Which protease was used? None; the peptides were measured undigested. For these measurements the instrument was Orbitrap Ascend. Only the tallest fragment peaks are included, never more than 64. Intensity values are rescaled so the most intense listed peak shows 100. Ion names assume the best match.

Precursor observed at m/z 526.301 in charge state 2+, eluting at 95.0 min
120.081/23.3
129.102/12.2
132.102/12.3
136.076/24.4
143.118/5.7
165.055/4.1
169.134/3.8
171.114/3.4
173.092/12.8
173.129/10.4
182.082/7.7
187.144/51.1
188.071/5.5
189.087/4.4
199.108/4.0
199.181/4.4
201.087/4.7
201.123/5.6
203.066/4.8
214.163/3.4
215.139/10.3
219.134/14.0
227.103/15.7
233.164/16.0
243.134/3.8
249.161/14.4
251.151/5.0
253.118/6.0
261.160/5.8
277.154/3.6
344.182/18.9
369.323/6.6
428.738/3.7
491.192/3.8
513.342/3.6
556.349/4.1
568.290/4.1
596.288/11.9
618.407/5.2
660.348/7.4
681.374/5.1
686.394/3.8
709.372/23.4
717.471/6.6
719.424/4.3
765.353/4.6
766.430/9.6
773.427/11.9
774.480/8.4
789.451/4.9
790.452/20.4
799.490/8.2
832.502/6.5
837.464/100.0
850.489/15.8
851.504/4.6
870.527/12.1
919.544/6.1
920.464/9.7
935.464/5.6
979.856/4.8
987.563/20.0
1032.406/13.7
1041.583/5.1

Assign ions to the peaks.
182.082 -> y1; 253.118 -> y2; 766.430 -> y6; 837.464 -> y7; 215.139 -> b2; 686.394 -> b6; 799.490 -> b7; 870.527 -> b8; 187.144 -> a2; 136.076 -> Y immonium

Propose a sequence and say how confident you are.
{"TIAMRLLAY": "98%"}

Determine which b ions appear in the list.
b2, b6, b7 and b8.

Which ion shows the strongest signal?
For m/z 837.464, the assignment is y7: the last 7 residues (AMRLLAY), charge 1+.